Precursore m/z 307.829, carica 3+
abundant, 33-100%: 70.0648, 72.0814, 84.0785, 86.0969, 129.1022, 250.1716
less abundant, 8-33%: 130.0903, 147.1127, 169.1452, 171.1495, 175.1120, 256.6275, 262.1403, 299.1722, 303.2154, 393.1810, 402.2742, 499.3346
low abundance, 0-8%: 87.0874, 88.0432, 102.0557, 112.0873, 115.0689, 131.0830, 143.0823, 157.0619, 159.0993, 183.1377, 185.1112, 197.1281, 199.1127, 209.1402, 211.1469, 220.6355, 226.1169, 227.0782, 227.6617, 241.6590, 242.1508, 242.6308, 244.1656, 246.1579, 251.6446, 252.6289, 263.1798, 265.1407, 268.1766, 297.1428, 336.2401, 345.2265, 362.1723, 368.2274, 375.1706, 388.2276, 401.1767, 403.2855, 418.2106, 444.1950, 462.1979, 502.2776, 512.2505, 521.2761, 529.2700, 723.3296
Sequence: VVSDKMDK
Confidence: firm
Elemental formula: C38H68N10O14S; Theoretical neutral mass: 920.4637 Da; Explained intensity: 29%; Source protein: Small ribosomal subunit protein uS17 (rpsQ, P0A4B3); Residues: 13-20; Organism: Streptococcus pneumoniae; Precursor neutral mass: 920.465 Da; Order not fixed by the main ion series: S3-D4
Assigned peaks: 72.0814 is imm V; 129.1022 is y1-H2O; 147.1127 is y1; 171.1495 is a2; 252.6289 is y4-NH3²⁺; 262.1403 is y2; 362.1723 is y6²⁺; 375.1706 is y3-H2O; 393.1810 is y3; 521.2761 is y4; 723.3296 is y6

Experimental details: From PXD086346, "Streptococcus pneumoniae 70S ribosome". Taxonomy: Streptococcus pneumoniae TIGR4. Conditions of this sample: strain: TIGR4; material: purified 70S ribosome; genotype: wild type; extract: in-gel trypsin digest, three gel slices. The proteins underwent trypsin digestion. Data were collected on Q Exactive HF.